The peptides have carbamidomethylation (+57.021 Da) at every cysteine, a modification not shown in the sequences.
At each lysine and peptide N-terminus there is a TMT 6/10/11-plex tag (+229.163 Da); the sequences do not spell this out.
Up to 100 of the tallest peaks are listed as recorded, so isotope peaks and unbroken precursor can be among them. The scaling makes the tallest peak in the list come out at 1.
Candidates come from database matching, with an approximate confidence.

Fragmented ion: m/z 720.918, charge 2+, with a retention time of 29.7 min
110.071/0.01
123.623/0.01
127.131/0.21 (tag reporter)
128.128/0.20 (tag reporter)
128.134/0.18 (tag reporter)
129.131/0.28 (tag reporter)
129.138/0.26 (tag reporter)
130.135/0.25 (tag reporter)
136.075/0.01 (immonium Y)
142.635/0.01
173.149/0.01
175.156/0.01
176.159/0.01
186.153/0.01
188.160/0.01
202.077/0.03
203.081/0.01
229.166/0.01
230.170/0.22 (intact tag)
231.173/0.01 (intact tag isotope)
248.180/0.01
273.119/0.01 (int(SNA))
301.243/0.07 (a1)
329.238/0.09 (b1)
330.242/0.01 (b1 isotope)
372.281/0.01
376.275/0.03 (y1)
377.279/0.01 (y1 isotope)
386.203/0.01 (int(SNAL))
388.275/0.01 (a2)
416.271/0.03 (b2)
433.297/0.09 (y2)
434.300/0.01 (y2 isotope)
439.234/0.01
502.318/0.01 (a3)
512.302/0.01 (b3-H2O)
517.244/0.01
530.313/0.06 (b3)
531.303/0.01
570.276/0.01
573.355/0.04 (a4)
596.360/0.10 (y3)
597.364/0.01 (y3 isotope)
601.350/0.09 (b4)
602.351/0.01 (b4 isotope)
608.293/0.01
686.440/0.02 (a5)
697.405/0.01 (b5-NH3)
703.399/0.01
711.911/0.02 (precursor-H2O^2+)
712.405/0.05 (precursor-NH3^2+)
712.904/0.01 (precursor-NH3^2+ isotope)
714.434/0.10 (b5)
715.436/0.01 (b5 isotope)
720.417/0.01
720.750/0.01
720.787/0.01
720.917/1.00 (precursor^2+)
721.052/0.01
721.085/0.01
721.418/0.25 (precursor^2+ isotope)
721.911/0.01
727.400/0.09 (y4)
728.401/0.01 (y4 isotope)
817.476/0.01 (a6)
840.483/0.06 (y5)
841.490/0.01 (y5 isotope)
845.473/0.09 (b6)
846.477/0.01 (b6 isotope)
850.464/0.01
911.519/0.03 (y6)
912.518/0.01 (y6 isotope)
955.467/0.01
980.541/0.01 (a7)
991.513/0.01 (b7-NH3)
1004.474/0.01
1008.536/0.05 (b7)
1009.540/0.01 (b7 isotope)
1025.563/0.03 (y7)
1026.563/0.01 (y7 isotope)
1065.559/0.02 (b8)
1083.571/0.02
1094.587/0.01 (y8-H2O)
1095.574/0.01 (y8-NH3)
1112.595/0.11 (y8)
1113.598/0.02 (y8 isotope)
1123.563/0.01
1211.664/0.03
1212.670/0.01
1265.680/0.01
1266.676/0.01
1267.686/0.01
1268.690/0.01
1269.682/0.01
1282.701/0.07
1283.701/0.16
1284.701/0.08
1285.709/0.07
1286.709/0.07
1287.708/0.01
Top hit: VSNALMYGK, 99%
Matched intensity: 85% | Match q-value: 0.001 | Measured neutral mass: 1439.821 Da | Order not fixed by the main ion series: none

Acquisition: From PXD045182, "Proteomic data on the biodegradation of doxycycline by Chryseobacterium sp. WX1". The origin of the sample is Chryseobacterium sp. P567. Recorded for this sample: strain: WX1; material: cells; time: 24 h; medium: doxycycline degradation medium. Proteins were digested with trypsin. Fragmentation was carried out by HCD, with Orbitrap Exploris 480 as the instrument.